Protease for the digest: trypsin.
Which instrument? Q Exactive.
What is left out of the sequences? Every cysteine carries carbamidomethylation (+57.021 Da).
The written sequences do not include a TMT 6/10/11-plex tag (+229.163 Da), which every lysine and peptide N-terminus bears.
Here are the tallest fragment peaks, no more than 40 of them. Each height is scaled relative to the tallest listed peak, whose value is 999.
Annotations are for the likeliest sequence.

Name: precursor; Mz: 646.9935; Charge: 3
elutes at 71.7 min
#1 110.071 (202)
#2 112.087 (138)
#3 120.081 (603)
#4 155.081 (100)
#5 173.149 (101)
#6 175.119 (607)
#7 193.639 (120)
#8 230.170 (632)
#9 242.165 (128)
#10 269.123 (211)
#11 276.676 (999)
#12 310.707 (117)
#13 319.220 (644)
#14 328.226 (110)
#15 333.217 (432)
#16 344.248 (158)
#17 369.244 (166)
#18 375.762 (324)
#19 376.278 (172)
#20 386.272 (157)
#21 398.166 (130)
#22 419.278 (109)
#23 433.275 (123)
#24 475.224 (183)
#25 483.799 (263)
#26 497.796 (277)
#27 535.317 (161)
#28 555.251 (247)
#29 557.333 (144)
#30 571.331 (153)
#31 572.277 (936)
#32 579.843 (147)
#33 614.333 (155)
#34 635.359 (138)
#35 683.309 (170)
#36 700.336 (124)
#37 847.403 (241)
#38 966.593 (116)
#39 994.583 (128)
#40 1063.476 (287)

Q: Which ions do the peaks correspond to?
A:
- y1, 175.119
- y4, 475.224
- y5, 572.277
- y6, 700.336
- y7, 847.403
- y9, 1063.476
- b1, 386.272
- b1^2+, 193.639
- b2^2+, 242.165
- y5-17, 555.251
- y6-17, 683.309
- b3-98^2+, 276.676
- b4-98^2+, 333.217
- b6-98^2+, 433.275
- b7-98, 994.583
- b7-98^2+, 497.796
- b8-98^2+, 571.331
- b9-98^2+, 635.359
- parent-98^3+, 614.333
- internal PG, 155.081
- internal PGN, 269.123
- internal PGNE, 398.166
- immonium R-17, 112.087
- immonium F, 120.081
- intact tag, 230.170

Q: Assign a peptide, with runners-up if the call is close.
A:
1) RPS(ph)LLSEFQPGNER	99%

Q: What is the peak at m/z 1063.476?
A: At m/z 1063.476: y9, corresponding to the last 9 residues (SEFQPGNER), charge 1+.

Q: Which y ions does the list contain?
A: y1, y4, y5, y6, y7 and y9.

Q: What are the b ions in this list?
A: b1 and b2.

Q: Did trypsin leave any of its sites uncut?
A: It has none.